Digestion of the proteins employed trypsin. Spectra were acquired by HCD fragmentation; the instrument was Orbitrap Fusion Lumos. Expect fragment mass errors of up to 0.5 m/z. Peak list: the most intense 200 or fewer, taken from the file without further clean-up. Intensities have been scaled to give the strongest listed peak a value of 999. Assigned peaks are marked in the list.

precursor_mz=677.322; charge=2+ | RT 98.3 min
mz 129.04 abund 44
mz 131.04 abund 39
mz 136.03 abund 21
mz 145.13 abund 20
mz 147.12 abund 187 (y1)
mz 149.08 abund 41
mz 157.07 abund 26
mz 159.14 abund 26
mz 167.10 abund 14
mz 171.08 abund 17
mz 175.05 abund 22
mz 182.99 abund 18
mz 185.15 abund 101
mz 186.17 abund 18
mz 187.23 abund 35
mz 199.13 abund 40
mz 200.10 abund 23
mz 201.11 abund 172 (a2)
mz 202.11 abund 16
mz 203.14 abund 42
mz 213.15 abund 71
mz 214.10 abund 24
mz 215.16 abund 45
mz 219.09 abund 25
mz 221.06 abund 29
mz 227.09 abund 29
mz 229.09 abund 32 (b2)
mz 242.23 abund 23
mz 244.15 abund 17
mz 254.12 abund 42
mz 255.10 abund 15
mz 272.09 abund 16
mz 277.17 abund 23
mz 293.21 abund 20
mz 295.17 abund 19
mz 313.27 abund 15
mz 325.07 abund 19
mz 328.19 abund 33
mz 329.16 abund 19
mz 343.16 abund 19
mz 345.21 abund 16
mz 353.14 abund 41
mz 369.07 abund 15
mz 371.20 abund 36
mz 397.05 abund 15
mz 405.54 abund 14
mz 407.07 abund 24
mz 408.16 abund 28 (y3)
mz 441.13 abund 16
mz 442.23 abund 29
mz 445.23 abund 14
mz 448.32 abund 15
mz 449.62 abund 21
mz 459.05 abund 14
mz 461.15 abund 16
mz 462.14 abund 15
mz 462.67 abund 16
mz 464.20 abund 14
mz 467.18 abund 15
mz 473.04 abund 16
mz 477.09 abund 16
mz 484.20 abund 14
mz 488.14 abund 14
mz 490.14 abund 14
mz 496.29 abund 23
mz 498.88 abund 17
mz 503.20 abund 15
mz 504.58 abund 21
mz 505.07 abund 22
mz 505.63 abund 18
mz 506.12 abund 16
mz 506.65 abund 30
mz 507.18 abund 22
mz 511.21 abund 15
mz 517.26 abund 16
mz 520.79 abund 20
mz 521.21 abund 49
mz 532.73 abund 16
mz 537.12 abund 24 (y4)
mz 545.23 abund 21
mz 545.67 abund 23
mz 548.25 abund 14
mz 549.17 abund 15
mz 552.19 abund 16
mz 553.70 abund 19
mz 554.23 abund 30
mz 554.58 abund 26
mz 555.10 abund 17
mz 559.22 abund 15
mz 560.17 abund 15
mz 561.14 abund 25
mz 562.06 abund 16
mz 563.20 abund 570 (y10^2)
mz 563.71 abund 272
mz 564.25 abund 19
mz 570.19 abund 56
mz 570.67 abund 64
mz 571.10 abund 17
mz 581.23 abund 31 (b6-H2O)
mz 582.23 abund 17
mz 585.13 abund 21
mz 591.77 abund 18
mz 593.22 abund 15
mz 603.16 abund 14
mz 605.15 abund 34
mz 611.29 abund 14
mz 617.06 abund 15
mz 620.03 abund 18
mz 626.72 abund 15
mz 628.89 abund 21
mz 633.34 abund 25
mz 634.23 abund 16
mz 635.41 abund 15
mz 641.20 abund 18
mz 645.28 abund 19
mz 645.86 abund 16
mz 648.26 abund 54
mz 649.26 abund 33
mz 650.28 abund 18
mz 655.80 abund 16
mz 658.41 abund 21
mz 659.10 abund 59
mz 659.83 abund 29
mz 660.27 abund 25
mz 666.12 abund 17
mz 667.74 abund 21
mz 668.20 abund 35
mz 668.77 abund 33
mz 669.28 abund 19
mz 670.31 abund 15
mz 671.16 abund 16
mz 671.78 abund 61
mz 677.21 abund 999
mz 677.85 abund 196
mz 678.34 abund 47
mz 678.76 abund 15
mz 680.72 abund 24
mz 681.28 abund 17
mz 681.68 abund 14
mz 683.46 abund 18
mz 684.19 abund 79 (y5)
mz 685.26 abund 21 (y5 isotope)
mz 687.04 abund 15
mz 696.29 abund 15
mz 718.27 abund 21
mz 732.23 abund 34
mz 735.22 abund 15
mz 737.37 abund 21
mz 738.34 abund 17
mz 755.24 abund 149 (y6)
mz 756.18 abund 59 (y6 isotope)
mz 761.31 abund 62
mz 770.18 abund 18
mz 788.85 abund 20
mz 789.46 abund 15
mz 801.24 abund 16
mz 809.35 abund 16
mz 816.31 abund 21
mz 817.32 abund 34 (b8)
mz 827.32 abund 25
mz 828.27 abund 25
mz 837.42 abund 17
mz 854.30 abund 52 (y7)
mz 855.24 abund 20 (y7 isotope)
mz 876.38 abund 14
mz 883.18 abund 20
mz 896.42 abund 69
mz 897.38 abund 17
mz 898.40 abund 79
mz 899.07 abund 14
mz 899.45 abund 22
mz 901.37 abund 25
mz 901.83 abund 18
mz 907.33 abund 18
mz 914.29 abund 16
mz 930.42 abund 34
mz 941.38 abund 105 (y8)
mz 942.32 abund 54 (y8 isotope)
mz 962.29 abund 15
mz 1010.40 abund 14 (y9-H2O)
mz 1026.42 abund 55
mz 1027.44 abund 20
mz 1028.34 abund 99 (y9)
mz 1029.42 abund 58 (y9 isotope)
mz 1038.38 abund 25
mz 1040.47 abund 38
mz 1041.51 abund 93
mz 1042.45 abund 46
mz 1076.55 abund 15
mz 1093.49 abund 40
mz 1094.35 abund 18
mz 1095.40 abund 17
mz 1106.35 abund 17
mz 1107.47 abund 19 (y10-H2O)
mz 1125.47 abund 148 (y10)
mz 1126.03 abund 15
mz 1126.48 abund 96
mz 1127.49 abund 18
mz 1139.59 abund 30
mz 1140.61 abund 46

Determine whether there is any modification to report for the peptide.
Yes, it carries carbamidomethylation on C10.

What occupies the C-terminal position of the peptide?
K (lysine).

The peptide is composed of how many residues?
Number of residues: 12.

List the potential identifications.
DIPSSVAFEC[+57.0215]TK
Est. probability: 99%
Next best: nothing close

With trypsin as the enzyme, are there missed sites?
No missed cleavages.

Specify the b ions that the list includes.
b2 and b8.